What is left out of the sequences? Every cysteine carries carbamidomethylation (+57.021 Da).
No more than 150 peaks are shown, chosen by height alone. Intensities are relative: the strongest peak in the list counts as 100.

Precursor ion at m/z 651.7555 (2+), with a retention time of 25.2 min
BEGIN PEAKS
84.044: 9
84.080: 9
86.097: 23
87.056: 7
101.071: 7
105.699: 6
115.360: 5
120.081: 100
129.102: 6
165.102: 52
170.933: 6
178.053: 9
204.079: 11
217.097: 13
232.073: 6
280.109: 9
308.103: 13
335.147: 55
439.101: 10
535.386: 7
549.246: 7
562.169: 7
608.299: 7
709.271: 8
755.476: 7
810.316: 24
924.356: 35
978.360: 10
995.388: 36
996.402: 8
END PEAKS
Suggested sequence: FCANTCVDCR (99%)
Mods: only the fixed ones; Theoretical neutral mass: 1301.4951 Da; Precursor mass error: +1.0 ppm; Matched intensity: 63%; Cleavages seen: 6 of 9; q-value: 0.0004; Species: Mus musculus; Residues whose order the peaks leave open: F1-C2, V7-D8, C9-R10
Peak annotations:
335.15,y2
549.25,y4
709.27,y5
810.32,y6
924.36,y7
995.39,y8
308.10,b2
978.36,y8-NH3
280.11,a2
204.08,CA-CO internal
232.07,CA internal
87.06,imm. N
120.08,imm. F

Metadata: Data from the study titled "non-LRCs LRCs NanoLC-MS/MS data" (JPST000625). The analysed material came from Mus musculus. Proteins were digested with trypsin. Instrument used: Q Exactive.